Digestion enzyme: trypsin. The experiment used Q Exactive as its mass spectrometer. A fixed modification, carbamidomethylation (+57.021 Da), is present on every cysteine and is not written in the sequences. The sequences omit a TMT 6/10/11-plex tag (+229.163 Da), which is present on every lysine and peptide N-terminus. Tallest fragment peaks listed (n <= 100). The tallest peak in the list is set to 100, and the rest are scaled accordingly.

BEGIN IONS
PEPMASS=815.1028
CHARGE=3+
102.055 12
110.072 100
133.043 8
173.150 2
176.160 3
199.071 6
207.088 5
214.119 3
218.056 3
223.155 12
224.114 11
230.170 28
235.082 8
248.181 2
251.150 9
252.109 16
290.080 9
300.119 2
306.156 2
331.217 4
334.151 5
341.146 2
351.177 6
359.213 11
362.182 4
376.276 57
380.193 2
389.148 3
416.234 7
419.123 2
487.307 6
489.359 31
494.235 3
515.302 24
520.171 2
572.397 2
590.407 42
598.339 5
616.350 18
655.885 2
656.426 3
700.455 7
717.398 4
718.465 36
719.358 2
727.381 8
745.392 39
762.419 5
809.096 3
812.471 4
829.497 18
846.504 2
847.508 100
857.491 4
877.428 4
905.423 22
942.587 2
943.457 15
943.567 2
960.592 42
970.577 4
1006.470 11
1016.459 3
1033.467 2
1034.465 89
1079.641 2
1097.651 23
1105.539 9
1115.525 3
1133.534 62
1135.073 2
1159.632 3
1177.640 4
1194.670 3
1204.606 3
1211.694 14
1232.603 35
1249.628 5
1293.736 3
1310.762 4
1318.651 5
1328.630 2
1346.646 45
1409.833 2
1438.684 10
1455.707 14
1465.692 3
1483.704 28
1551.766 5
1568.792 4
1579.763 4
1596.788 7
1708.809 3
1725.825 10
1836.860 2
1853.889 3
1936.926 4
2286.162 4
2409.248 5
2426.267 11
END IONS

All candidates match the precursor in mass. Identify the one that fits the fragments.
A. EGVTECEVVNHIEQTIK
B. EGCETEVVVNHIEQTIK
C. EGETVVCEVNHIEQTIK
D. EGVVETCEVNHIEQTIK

A fits best. Matching the b and y ions to the spectrum gives 25 for A, 21 for B, 20 for C and 20 for D.

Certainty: almost certain
Fragment matches:
y1 376.276
y2 489.359
y3 590.407
y4 718.465
y5 847.508
y6 960.592
y7 1097.651
y8 1211.694
y9 1310.762
y9^2+ 655.885
y10 1409.833
b1 359.213
b2 416.234
b3 515.302
b4 616.350
b5 745.392
b6 905.423
b7 1034.465
b8 1133.534
b9 1232.603
b10 1346.646
b11 1483.704
b12 1596.788
b13 1725.825
b14 1853.889
y3-H2O 572.397
y4-H2O 700.455
y5-H2O 829.497
y6-H2O 942.587
y6-NH3 943.567
y7-H2O 1079.641
y8-NH3 1194.670
y9-NH3 1293.736
b4-H2O 598.339
b5-H2O 727.381
b7-H2O 1016.459
b8-H2O 1115.525
b10-H2O 1328.630
b11-H2O 1465.692
b12-NH3 1579.763
b13-NH3 1708.809
b14-NH3 1836.860
b15-H2O 1936.926
a1 331.217
a3 487.307
a5 717.398
a6 877.428
a7 1006.470
a8 1105.539
a9 1204.606
a10 1318.651
a11 1455.707
a12 1568.792
precursor-H2O^3+ 809.096
int(VN) 214.119
int(HI-CO) 223.155
int(NH-CO) 224.114
int(HI) 251.150
int(NH) 252.109
int(EC) 290.080
int(VNH) 351.177
int(HIE-H2O) 362.182
int(HIE) 380.193
int(CEV) 389.148
int(ECE) 419.123
int(NHIE) 494.235
int(TECE) 520.171
imm. E 102.055
imm. H 110.072
imm. C(cam) 133.043
intact tag 230.170